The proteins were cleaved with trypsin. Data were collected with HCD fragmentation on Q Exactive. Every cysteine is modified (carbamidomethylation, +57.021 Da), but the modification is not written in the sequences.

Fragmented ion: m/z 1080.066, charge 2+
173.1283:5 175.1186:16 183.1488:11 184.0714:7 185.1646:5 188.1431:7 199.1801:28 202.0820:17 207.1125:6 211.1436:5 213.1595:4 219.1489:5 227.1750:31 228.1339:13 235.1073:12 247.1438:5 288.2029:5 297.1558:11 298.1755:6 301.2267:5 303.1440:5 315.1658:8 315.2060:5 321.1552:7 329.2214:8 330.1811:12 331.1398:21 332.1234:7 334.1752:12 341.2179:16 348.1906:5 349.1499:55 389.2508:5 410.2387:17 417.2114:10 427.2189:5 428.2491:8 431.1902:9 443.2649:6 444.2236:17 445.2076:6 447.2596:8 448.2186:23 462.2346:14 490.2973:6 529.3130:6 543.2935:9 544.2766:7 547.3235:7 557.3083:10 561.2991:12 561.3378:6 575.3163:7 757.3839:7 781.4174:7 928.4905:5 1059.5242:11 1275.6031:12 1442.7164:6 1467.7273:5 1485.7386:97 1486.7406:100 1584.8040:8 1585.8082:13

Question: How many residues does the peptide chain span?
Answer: 19 residues in total.

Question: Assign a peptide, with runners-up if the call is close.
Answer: IINSFVPLSEMFGYATTLR, 0.99

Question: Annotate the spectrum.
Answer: 175.12 -> y1, 288.20 -> y2, 389.25 -> y3, 490.30 -> y4, 561.34 -> y5, 781.42 -> y7, 928.49 -> y8, 1059.52 -> y9, 1275.60 -> y11, 1485.74 -> y13, 1584.80 -> y14, 227.18 -> b2, 341.22 -> b3, 428.25 -> b4, 575.32 -> b5, 1467.73 -> y13-H2O, 410.24 -> b4-H2O, 557.31 -> b5-H2O, 199.18 -> a2, 547.32 -> a5, 297.16 -> internal-INS-H2O, 298.18 -> internal-PLS, 315.17 -> internal-INS, 331.14 -> internal-NSF-H2O, 334.18 -> internal-SFV, 349.15 -> internal-NSF, 427.22 -> internal-PLSE, 448.22 -> internal-NSFV, 462.23 -> internal-INSF, 1486.74 -> y13 M+1, 1585.81 -> y14 M+1

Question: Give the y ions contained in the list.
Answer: y1, y2, y3, y4, y5, y7, y8, y9, y11, y13 and y14.

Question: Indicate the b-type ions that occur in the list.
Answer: b2, b3, b4 and b5.

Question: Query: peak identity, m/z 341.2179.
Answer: The ion b3 gives the peak at m/z 341.2179; it corresponds to the first 3 residues (IIN), charge 1+.